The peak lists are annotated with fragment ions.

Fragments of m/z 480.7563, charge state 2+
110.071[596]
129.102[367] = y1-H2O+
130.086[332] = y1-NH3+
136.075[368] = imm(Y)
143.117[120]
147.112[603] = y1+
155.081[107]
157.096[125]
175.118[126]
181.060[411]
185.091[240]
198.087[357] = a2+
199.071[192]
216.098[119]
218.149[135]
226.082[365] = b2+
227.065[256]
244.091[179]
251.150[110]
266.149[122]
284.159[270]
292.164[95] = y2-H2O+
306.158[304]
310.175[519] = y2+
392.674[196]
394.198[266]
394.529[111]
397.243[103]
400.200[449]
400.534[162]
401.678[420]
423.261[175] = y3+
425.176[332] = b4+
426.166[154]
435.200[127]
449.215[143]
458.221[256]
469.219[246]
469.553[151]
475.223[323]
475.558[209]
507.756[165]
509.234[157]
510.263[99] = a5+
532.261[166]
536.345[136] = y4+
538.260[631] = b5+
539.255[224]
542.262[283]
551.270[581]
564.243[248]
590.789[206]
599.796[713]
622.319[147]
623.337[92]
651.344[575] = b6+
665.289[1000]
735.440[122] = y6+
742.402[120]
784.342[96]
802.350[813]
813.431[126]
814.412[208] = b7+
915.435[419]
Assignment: QD[Dehydrated]AQILYK, 0.70

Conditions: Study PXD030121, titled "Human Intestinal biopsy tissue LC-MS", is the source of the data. Derived from Homo sapiens. The sample: material: colon biopsy tissue; clinical group: severe ulcerative colitis; treatment: none (no infliximab history). Protein digestion was performed with trypsin. How were the spectra acquired? On Orbitrap Exploris 480, using HCD.